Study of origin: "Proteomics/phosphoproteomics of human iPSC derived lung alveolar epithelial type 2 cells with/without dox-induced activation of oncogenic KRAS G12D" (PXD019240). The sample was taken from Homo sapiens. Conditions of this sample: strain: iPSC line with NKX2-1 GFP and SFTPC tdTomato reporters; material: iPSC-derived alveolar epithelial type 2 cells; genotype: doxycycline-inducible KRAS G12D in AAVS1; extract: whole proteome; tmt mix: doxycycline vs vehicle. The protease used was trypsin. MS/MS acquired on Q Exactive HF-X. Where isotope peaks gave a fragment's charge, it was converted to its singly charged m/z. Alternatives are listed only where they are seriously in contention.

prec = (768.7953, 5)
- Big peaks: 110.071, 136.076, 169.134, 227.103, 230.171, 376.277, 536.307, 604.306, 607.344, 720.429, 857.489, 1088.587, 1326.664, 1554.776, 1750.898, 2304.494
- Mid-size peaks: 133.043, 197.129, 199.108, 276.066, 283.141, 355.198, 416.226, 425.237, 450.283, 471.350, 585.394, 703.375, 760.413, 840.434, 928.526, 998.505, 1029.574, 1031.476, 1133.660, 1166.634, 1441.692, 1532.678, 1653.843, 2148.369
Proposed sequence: APSVATVGSIC[+57.0215]DLNLK[+229.1629]IPEINSSDMSAHVTSPSGR
Match probability: 0.60
Precursor neutral mass: 3838.940 Da
Assignments: whole tag at 230.171, imm H at 110.071, y6 at 604.306, y7 at 703.375, y8 at 840.434, imm C(cam) at 133.043, y4 at 416.226, b4 at 355.198, y10 at 998.505, y15 at 1532.678